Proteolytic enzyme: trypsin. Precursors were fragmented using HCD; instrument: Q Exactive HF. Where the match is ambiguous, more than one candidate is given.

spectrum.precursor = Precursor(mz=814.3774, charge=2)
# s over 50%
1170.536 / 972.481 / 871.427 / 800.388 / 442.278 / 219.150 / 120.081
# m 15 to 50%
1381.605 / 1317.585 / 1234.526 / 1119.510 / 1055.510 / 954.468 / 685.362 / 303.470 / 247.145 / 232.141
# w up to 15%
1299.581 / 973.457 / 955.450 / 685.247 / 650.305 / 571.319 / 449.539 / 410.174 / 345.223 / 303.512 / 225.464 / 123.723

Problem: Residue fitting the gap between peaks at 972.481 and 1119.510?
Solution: The residue mass of methionine (M) with oxidation is 147.035, which matches the gap of 147.029.

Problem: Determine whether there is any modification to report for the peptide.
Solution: Yes, report oxidation on M5.

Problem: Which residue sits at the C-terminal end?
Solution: Arginine [R].

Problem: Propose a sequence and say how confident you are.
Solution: VFFDM[Oxidation]TADNEPLGR
Match probability: 0.99
Could also be: none close

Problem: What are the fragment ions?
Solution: imm(F) 120.081, a2 219.150, y2 232.141, b2 247.145, y3 345.223, int(FFD) 410.174, y4 442.278, y5 571.319, y6 685.362, y7 800.388, y8 871.427, y9-H2O 954.468, y9-NH3 955.450, y9 972.481, y10-CH4SO 1055.510, y10 1119.510, y11-CH4SO 1170.536, y11 1234.526, y12 1381.605

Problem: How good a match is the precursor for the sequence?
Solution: From the calculated m/z, 814.3747, an error of +3.3 ppm follows.

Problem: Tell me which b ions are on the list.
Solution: b2.